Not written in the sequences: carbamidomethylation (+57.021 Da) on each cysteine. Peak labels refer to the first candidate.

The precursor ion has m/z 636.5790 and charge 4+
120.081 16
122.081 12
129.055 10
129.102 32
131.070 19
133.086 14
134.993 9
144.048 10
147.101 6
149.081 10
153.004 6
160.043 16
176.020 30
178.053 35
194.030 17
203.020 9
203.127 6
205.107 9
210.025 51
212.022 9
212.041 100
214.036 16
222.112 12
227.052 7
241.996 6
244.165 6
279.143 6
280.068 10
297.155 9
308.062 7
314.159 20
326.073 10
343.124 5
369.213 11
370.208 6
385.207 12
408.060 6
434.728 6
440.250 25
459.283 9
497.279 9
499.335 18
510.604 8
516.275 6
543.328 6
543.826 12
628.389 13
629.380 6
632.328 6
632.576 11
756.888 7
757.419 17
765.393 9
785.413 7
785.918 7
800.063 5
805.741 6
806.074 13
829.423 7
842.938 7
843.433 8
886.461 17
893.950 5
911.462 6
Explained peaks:
244.165	y2
499.335	y4
757.419	y6
886.461	y7
785.413	y13²⁺
842.938	y14²⁺
911.462	y15²⁺
805.741	y20³⁺
765.393	b13²⁺
510.604	b13³⁺
829.423	b14²⁺
893.950	b15²⁺
129.102	y1-H2O
370.208	y6-H2O²⁺
434.728	y7-H2O²⁺
756.888	b13-NH3²⁺
632.328	parent-NH3⁴⁺
120.081	Imm-F
632.576	parent-NH3⁴⁺ M+1
785.918	y13²⁺ M+1
806.074	y20³⁺ M+1
843.433	y14²⁺ M+1
Call: KGLFFEHDLRGQTQEEEVRPK (99%)
PTMs: none
Formula: C112H175N33O35
Calculated monoisotopic mass: 2542.2928 Da
Mass error: -2.3 ppm
Matched intensity: 27%
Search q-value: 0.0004

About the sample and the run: The material is from Mus musculus. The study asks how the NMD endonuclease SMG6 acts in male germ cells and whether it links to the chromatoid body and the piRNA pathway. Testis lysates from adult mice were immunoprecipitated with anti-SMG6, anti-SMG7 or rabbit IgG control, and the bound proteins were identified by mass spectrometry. Digestion enzyme: trypsin. Setup: LTQ Orbitrap Elite, HCD.